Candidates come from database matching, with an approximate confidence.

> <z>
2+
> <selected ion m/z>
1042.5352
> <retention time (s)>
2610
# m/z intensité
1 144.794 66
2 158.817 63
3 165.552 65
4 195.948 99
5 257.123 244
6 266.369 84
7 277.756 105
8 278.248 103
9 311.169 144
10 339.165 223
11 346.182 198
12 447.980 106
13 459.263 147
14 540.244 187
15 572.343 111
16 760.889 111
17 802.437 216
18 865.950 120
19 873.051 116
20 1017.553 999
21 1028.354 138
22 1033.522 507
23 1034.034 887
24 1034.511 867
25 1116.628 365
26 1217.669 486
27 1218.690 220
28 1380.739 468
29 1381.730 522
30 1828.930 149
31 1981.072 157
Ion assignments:
ion	m/z
y4	346.18
y5	459.26
y6	572.34
y8	802.44
y10	1017.55
y11	1116.63
y12	1217.67
y13	1380.74
b3	257.12
b4-NH3	339.17
b6-NH3	540.24
prec-H2O^2	1033.52
prec-NH3^2	1034.03
Peptide call: QGAVNSFYTVSKTEILGGGR (prob. 0.90)
Elemental formula: C91H146N26O30
Monoisotopic mass: 2083.0698 Da
Share of listed intensity explained: 61%

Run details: Sampled organism(s): Homo sapiens. The peptides result from digestion with trypsin. Note that fragmentation was by HCD.